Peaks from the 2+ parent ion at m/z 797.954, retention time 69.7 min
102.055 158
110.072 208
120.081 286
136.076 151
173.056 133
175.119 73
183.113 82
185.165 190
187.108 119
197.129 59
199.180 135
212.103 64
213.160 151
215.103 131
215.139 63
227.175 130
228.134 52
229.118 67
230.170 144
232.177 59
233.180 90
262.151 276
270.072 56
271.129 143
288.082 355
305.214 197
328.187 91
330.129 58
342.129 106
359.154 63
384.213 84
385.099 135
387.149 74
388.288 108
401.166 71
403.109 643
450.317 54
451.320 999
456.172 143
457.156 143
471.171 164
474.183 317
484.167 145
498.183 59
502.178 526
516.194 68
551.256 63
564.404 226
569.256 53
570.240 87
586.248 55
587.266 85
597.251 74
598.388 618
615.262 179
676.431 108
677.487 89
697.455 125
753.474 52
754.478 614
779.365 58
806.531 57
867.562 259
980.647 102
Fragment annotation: 451.320 y1, 598.388 y2, 697.455 y3, 754.478 y4, 867.562 y5, 980.647 y6, 173.056 b2, 288.082 b3, 403.109 b4, 502.178 b5, 615.262 b6, 270.072 b3-H2O, 385.099 b4-H2O, 484.167 b5-H2O, 597.251 b6-H2O, 474.183 a5, 587.266 a6, 185.165 int. VI-CO, 187.108 int. DV-CO, 199.180 int. II-CO, 213.160 int. VI, 215.103 int. DV, 227.175 int. II, 328.187 int. DVI, 330.129 int. DDV, 387.149 int. GDDV, 120.081 immonium F, 305.214 intact tag
First choice: DGDDVIIIGVFK[+304.2071] [99%]
Elemental formula: C67[13C]7H120N14[15N]2O22; Matched intensity: 66%; Protein: Protein disulfide-isomerase A4 (PDIA4, P13667); Position in protein: 302-313; Stretches of unproven order: D1-G2

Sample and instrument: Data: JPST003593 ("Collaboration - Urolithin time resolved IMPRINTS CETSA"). Organism of origin: Homo sapiens. Time-resolved IMPRINTS-CETSA was used to profile changes in protein thermal stability and abundance in HEK293 cells treated with urolithin. Cells from three biological replicates treated with DMSO or urolithin for 30 min, 2 h, 6 h and 12 h were heated and multiplexed with TMT16 labels, and each multiplex was fractionated before LC-MS. Sample details: strain: HEK293; material: cells; fraction: 8. The protease used was trypsin. Spectra were recorded on Q Exactive using HCD fragmentation.